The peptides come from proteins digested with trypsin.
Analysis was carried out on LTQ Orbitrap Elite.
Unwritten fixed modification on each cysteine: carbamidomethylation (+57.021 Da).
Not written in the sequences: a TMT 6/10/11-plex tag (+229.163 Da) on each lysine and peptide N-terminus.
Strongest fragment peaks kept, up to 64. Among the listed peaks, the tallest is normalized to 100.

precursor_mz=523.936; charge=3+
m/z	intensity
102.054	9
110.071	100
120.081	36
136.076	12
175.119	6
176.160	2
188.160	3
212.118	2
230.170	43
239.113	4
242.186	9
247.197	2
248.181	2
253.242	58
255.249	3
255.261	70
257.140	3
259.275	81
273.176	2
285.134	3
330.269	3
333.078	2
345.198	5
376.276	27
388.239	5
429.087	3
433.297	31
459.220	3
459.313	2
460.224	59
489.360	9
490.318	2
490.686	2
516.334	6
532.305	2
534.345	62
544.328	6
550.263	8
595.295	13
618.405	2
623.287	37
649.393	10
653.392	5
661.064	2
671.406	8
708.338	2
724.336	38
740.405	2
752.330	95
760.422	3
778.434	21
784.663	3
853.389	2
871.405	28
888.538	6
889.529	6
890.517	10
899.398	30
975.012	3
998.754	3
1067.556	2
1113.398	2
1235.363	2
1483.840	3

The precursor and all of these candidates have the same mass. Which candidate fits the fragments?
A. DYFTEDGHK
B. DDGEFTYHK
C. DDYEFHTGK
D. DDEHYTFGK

C. Matches (b and y ions) = 2 for A, 3 for B, 9 for C and 4 for D.

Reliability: 99%
Peak assignments: immonium H at 110.071; b4+ at 752.330; y3+ at 534.345; b2+ at 460.224; tag ion at 230.170; a4+ at 724.336; b3+ at 623.287; immonium F at 120.081; y2+ at 433.297; b5+ at 899.398; a5+ at 871.405; y1+ at 376.276; a3+ at 595.295; immonium Y at 136.076; immonium E at 102.054; y4+ at 671.406; y3-H2O+ at 516.334; y4-H2O+ at 653.392; b1+ at 345.198; internal HT at 239.113; internal FH-CO at 257.140; internal FH at 285.134